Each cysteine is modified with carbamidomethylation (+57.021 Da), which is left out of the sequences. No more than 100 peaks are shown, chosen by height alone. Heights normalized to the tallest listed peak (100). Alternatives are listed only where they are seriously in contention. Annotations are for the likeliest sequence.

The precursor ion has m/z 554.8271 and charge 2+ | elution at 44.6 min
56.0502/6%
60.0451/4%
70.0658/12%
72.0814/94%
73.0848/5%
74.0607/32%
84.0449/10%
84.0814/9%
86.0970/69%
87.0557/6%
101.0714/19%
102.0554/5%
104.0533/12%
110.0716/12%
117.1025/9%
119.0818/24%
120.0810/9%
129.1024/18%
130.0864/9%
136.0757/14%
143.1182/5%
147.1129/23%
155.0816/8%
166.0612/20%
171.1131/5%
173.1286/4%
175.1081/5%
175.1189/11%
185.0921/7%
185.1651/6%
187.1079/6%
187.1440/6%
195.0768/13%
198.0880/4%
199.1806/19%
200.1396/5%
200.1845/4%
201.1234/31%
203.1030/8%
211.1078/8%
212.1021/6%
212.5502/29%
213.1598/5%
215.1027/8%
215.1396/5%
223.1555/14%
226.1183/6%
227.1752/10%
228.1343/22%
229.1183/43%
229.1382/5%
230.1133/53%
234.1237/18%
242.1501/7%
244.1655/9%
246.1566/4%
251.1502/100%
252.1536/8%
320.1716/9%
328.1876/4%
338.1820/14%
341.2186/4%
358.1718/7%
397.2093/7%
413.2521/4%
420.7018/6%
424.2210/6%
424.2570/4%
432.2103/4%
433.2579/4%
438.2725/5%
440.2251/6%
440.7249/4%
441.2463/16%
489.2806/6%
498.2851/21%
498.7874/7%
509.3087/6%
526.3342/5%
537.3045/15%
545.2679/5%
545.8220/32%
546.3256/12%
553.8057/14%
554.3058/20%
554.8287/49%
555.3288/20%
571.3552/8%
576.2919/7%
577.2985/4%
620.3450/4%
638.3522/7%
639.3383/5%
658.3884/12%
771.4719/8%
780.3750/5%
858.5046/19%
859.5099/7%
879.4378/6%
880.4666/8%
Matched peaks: 60.0451 -> imm. S | 70.0658 -> imm. P | 72.0814 -> imm. V | 73.0848 -> imm. V isotope | 86.0970 -> imm. L/I | 110.0716 -> imm. H | 175.1189 -> y1 | 223.1555 -> a2 | 251.1502 -> b2 | 252.1536 -> b2 isotope | 320.1716 -> b3-H2O | 338.1820 -> b3 | 433.2579 -> b4-H2O | 489.2806 -> y9-H2O++ | 498.2851 -> y9++ | 498.7874 -> y9++ isotope | 545.8220 -> prec-H2O++ | 546.3256 -> prec-H2O++ isotope | 554.8287 -> prec++ | 555.3288 -> prec++ isotope | 571.3552 -> y5 | 658.3884 -> y6 | 771.4719 -> y7 | 858.5046 -> y8 | 859.5099 -> y8 isotope
Best candidate: LHSISPSLVR - firm
Modifications: none
Monoisotopic mass: 1107.6400 Da
Intensity explained: 42%
Backbone bonds with an ion: 6 of 9
From protein: NADH-ubiquinone oxidoreductase 78 kDa subunit, mitochondrial (CNAG_03629, J9VFK3)
Protein's organism: Cryptococcus neoformans
Precursor neutral mass: 1107.640 Da
Residues the ladder does not order: P6-V9

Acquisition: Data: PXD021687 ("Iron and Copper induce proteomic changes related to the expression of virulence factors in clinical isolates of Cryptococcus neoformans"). The sample was taken from Cryptococcus neoformans VNI. Experimental condition: strain: clinical isolate 2807 (VNI); material: cytoplasmic protein extract of yeast cells; medium: minimal medium. Enzymatic digestion was performed using trypsin. The measurements were made on Q Exactive HF.